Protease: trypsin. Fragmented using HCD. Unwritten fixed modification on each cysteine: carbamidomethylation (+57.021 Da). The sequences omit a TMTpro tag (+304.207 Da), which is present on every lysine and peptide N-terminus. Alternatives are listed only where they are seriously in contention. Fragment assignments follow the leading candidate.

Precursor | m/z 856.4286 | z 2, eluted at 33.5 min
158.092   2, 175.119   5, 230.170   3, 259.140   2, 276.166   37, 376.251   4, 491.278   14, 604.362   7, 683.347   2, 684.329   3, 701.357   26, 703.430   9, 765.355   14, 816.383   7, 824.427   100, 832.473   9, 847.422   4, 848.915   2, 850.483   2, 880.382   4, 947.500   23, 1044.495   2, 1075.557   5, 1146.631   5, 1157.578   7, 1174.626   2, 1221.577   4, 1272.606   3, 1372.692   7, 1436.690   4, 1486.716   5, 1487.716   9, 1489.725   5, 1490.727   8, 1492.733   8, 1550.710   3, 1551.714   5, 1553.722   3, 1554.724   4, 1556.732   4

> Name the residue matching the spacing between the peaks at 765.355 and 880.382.
A difference of 115.027 is observed; it matches asparagine (N) with deamidation, residue mass 115.027.

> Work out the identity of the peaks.
y1 +R	175.119
y2 +T	276.166
y6	765.355
y7 +N(deam)	880.382
y10 +IVE	1221.577
b1 +A	376.251
b2 +D	491.278
b3 +I	604.362
b4 +V	703.430
b5 +E	832.473
b6 +N(deam)	947.500
b7 +Q	1075.557
b8 +V	1174.626
b10 +M(ox)D	1436.690
y1-NH3	158.092
y2-NH3	259.140
y6-CH4SO	701.357
y7-CH4SO	816.383
y9-CH4SO	1044.495
y10-CH4SO	1157.578
y11-CH4SO	1272.606
b10-CH4SO	1372.692
a8	1146.631
precursor-CH4SO^2+	824.427
precursor-H2O^2+	847.422

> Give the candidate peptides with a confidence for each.
ADIVEN(deam)QVM(ox)DTR - near certain

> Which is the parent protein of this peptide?
Glutathione S-transferase Mu 1 (Gstm1, P10649), residues 97 to 108.

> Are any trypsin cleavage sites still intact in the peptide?
There are none.